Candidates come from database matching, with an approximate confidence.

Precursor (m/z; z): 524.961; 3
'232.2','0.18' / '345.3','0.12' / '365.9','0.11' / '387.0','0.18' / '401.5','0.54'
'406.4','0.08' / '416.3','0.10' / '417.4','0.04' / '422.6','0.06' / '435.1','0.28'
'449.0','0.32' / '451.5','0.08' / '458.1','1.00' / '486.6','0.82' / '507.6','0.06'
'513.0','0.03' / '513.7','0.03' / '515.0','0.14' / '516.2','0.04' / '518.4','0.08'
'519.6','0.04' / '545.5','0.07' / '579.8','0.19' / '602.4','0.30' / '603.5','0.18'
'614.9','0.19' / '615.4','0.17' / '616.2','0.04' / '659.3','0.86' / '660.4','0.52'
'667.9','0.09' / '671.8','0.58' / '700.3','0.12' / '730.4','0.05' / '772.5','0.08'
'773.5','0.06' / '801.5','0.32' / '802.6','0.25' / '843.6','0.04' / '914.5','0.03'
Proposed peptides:
- (tmtpro)-VNPDAIGGEALGR, secure
Modifications: a TMTpro tag on the N-terminus
Explained intensity: 78%
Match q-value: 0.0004
Protein match: Beta-globin (Hbbt2, D0U293)
Location: 19-31
Measured neutral mass: 1571.861 Da
Residues whose order the peaks leave open: V1-N2
Matched peaks:
458.1 b6 2+
659.3 y7
486.6 b7 2+
671.8 b11 2+
401.5 b5 2+
801.5 b5
449.0 b6-H2O 2+
602.4 y6
614.9 b10 2+
579.8 b9 2+
387.0 y8 2+
232.2 y2
615.4 b3
515.0 b8 2+
700.3 b12 2+
345.3 y3
365.9 b4 2+
416.3 y4
518.4 b2
772.5 y8
545.5 y5
730.4 b4
843.6 y9
417.4 y4 iso1
914.5 b6

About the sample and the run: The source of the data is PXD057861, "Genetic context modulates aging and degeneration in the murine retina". In terms of species, the sample is from Mus musculus. Recorded for this sample: material: retina; mixed conditions: nine mouse strains at 4, 12 and 18 months, both sexes, plus pooled carrier channel. Enzymatic digestion was performed using trypsin. Fragmentation: CID; instrument: Orbitrap Eclipse. MS2 resolution: low (0.5 m/z tolerance).